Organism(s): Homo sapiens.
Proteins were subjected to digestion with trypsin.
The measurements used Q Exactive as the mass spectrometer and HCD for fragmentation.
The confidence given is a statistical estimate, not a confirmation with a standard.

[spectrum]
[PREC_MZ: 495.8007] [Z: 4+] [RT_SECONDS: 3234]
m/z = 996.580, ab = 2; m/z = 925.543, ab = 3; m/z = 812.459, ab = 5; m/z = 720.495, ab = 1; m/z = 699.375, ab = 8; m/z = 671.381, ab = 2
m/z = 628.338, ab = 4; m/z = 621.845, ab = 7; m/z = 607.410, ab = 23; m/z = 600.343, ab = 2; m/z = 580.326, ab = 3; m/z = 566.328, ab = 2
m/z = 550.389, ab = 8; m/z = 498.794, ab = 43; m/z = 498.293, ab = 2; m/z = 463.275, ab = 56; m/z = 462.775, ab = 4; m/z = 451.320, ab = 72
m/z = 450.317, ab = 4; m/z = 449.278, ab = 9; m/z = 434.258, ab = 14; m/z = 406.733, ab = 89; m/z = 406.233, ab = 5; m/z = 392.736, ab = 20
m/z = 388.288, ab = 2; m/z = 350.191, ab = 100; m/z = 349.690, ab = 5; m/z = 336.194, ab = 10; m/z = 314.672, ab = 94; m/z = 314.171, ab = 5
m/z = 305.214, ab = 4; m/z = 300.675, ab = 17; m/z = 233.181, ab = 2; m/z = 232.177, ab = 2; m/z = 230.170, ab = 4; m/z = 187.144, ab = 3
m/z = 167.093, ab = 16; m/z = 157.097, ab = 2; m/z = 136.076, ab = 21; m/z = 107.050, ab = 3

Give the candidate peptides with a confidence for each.
(+304.21)-EH(+57.02)ALLAYTLGVK(+304.21), probability 0.90

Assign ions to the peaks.
350.191 = b3²⁺, 314.672 = b2²⁺, 406.733 = b4²⁺, 451.320 = y1, 463.275 = b5²⁺, 498.794 = b6²⁺, 607.410 = y3, 136.076 = immonium Y, 434.258 = b1, 550.389 = y2, 699.375 = b3, 621.845 = b8-H2O²⁺, 812.459 = b4, 305.214 = cleaved tag, 628.338 = b2, 925.543 = b5, 580.326 = b7²⁺, 157.097 = internal GV, 996.580 = b6, 671.381 = a3, 600.343 = a2, 720.495 = y4

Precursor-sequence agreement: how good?
The calculated m/z comes out at 495.7998, for an error of +1.8 ppm.